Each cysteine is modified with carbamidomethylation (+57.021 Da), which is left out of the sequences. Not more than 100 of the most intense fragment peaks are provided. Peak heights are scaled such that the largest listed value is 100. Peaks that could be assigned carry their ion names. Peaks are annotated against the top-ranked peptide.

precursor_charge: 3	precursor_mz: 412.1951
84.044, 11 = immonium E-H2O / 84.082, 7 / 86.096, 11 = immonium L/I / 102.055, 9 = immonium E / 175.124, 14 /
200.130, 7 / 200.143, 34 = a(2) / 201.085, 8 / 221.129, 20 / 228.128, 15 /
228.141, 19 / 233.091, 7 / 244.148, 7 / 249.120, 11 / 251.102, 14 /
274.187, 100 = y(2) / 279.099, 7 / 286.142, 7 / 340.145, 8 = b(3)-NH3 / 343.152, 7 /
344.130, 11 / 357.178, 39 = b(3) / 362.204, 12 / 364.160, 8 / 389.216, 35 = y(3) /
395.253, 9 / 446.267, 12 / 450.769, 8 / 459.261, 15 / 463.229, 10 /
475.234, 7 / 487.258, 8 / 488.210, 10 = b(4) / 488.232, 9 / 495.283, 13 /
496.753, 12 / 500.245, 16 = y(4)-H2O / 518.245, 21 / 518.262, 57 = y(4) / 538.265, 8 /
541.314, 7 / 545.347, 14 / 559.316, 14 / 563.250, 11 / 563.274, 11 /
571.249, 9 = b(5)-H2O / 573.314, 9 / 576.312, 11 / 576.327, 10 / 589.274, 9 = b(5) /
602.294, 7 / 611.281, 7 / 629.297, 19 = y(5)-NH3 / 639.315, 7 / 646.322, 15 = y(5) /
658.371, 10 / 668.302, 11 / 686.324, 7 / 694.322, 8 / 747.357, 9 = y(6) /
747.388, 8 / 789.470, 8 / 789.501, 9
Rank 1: NIEMTQEDVR
ID confidence: 99%
Modifications: none
Formula: C49H83N15O20S
Precursor mass error: -2.0 ppm
Intensity explained: 45%
Species: Homo sapiens
Observed mass: 1233.563 Da

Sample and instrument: Organism: Homo sapiens. Tryptic peptides from 4 µg cell lysate, injected onto 2 m monolithic silica C18 capillary column (100 µm i.d.), 8 h gradient at 500 nL/min, TripleTOF 5600. Recorded for this sample: material: induced pluripotent stem cells; strain: 32R1-P32. Protease: trypsin. Spectra were acquired on TripleTOF 5600.